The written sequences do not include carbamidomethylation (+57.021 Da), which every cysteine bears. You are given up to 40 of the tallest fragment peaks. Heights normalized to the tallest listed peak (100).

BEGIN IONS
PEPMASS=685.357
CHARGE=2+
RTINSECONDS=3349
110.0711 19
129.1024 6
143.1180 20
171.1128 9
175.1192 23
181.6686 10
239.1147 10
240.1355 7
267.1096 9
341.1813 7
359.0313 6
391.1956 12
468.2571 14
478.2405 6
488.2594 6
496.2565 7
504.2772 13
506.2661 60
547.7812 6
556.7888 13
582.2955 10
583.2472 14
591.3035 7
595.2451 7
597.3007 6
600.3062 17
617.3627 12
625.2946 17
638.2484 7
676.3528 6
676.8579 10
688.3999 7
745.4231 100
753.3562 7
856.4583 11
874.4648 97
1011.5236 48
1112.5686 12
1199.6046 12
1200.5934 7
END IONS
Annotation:
- 175.12: y1 +R
- 391.20: y3 +SE
- 504.28: y4 +L
- 617.36: y5 +L
- 688.40: y6 +A
- 745.42: y7 +G
- 874.46: y8 +E
- 1011.52: y9 +H
- 506.27: y9²⁺
- 1112.57: y10 +T
- 556.79: y10²⁺
- 1199.60: y11 +S
- 600.31: y11²⁺
- 171.11: b2 +GL
- 496.26: b5 +STH
- 625.29: b6 +E
- 753.36: b8 +GA
- 856.46: y8-H2O
- 547.78: y10-H2O²⁺
- 591.30: y11-H2O²⁺
- 240.14: b3-H2O
- 341.18: b4-H2O
- 478.24: b5-H2O
- 143.12: a2
- 468.26: a5
- 597.30: a6
- 676.35: precursor-H2O²⁺
- 239.11: int TH
- 267.11: int HE
- 110.07: imm. H
- 676.86: precursor-H2O²⁺ iso1
Leading candidate: GLSTHEGALLSER, very high, 99%
Chemical formula: C57H96N18O21 | Bond coverage: 10 of 12 | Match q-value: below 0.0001 | Organism: Mycobacterium tuberculosis | Observed mass: 1368.699 Da | Residues whose order the peaks leave open: G1-L2, S11-E12

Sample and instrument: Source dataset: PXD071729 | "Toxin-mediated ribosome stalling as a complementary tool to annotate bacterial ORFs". Taxonomy: Mycobacterium tuberculosis H37Rv. The protein sample was treated with trypsin for digestion. For these measurements the instrument was Orbitrap Eclipse.